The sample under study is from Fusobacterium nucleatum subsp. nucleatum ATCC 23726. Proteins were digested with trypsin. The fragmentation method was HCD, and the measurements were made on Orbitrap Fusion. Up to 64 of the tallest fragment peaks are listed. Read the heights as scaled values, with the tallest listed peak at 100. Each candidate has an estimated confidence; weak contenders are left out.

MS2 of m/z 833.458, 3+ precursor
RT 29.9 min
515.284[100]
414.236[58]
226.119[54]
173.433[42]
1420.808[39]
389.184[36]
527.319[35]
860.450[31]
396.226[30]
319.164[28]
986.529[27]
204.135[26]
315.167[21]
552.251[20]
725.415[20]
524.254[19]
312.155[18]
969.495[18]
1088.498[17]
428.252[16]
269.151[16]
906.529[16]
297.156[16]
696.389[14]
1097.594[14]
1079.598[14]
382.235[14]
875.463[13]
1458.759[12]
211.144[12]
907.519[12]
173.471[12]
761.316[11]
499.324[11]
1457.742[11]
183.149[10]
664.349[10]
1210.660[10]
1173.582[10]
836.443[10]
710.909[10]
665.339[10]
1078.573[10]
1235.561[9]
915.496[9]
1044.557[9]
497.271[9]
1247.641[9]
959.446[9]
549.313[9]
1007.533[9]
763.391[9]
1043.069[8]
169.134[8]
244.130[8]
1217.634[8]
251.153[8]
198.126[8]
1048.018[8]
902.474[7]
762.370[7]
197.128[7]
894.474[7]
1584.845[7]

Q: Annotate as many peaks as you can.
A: y2 +GK 204.135 | y3 +D 319.164 | y5 +PV 515.284 | y7 +PI 725.415 | y9 +DE 969.495 | y10 +K 1097.594 | y13 +PLL 1420.808 | y13++ 710.909 | y17++ 986.529 | y18++ +L 1043.069 | b3 +ADK 315.167 | b4 +V 414.236 | b5 +L 527.319 | b8 +PQY 915.496 | y5-H2O 497.271 | b3-H2O 297.156 | b4-H2O 396.226 | a5 499.324 | internal-PV-CO 169.134 | internal-LP-CO 183.149 | internal-PV 197.128 | internal-PQ-CO 198.126 | internal-LP 211.144 | internal-PQ 226.119 | internal-DK 244.130 | internal-PVD 312.155 | internal-PQY 389.184 | internal-PQYY 552.251

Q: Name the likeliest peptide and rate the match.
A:
  ADKVLPQYYPLLKDEPIPVDGK (very high)

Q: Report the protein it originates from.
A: L-rhamnonate dehydratase (HMPREF0397_0445, D5RB60), residues 348 to 369.

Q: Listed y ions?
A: y2, y3, y5, y7, y9, y10, y13, y17 and y18.